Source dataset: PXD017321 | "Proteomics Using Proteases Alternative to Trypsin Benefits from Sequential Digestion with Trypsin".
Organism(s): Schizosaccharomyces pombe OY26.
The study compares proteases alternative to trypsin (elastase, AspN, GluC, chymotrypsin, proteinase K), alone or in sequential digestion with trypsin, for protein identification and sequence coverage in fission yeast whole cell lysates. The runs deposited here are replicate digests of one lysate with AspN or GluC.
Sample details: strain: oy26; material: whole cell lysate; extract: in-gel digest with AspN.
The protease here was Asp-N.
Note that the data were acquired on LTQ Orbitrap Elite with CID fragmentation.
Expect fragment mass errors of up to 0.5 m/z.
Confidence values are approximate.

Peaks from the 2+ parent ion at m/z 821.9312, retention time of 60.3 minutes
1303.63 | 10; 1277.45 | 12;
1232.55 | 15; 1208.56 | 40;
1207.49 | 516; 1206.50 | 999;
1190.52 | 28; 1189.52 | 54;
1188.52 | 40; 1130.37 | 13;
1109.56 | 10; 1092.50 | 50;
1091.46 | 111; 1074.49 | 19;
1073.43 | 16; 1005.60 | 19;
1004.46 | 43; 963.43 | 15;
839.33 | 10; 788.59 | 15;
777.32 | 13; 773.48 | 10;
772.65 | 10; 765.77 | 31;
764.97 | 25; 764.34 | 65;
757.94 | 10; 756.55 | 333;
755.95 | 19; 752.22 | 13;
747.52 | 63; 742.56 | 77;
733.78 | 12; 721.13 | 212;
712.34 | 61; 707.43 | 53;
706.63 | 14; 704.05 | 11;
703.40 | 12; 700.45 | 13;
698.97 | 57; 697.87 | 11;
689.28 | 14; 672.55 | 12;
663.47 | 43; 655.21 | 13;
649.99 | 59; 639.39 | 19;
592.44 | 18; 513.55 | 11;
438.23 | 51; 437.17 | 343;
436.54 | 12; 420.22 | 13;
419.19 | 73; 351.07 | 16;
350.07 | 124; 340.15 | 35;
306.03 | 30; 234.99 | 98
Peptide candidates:
* DKIRYQSLSDPHAL - 0.99
Modified residues: none; Formula: C72H115N21O23; Calculated monoisotopic mass: 1641.8475 Da; Bond coverage: 7 of 13; From protein: Heat shock protein 90 homolog (swo1, P41887); Location: 44-57; Observed mass: 1641.848 Da
What each peak is:
437.17  y4
764.34  y13 2+
1004.46  b8
1091.46  b9
1206.50  b10
1303.63  b11
721.13  b12 2+
756.55  b13 2+
419.19  y4-H2O
1188.52  b10-H2O
1189.52  b10-NH3
420.22  y4-H2O isotope
438.23  y4 isotope
1005.60  b8 isotope
1092.50  b9 isotope
1190.52  b10-NH3 isotope
1207.49  b10 isotope